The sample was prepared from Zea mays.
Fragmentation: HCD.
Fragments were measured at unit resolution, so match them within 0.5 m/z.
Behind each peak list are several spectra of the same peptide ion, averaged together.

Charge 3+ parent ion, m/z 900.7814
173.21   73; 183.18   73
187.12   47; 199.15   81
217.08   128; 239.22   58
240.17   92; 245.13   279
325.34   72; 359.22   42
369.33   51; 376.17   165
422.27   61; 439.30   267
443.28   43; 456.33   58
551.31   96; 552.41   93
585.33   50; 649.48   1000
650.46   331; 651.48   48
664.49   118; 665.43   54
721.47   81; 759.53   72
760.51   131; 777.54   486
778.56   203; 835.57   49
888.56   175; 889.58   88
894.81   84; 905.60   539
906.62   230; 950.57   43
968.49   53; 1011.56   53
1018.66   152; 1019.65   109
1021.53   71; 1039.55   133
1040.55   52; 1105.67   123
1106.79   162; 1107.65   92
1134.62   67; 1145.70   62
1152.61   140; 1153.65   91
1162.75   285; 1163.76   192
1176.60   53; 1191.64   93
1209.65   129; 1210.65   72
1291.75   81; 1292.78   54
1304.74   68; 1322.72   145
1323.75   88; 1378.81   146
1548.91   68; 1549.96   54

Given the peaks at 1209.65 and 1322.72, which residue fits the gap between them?
Observed 113.07, residue mass 113.08, matched to leucine or isoleucine (L/I).

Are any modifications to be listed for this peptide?
No, none.

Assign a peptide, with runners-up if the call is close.
- EDMLGGVEHALGLSEGSLQQPIYTR, probability 99%

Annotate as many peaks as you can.
y5 at 649.48; y7 at 905.60; y6 at 777.54; y5+i at 650.46; y10 at 1162.75; b2 at 245.13; y3 at 439.30; y7+i at 906.62; y6+i at 778.56; y10+i at 1163.76; y7-17 at 888.56; b3 at 376.17; y21(2+) at 1106.79; y8 at 1018.66; y12 at 1378.81; b13 at 1322.72; b11 at 1152.61; b10 at 1039.55; y6-17 at 760.51; b12 at 1209.65; a2 at 217.08; y9 at 1105.67; y8+i at 1019.65; y4 at 552.41; b12-18 at 1191.64; b11+i at 1153.65; b13+i at 1323.75; y7-17+i at 889.58; parent-18(3+) at 894.81; y11 at 1291.75; b12+i at 1210.65; y6-18 at 759.53; y5(2+) at 325.34; b10-18 at 1021.53; y14 at 1548.91; b13-18 at 1304.74; b11-18 at 1134.62; y10-17 at 1145.70; y3-17 at 422.27; y11+i at 1292.78; y14+i at 1549.96; a10 at 1011.56; b9 at 968.49; b10+i at 1040.55; b6-18 at 585.33; b9-18 at 950.57; b3-17 at 359.22